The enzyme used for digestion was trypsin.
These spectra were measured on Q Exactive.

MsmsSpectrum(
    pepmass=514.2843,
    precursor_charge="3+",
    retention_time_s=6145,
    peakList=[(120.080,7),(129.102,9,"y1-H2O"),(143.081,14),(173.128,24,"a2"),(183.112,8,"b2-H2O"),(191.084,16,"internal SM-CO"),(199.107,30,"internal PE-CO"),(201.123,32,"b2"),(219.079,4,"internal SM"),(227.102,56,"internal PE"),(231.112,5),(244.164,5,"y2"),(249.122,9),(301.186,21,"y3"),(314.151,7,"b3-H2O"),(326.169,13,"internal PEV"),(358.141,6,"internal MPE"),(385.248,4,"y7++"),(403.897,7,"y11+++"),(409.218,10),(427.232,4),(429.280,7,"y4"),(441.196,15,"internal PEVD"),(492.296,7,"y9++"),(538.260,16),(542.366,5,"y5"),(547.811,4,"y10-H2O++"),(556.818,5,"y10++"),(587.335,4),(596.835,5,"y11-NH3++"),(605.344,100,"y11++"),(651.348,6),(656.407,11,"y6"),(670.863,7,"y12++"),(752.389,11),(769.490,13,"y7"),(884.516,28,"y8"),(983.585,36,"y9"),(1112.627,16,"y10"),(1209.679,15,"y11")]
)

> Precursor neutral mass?
Neutral mass: 1539.831 Da; formula: (m/z − 1.00728) × 3.

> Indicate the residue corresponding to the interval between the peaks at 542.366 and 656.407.
Measured gap 114.041 versus residue mass 114.043: a match to asparagine (N).

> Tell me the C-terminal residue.
K, that is, lysine.

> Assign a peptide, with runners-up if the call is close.
ISMPEVDLNLKGPK - 0.95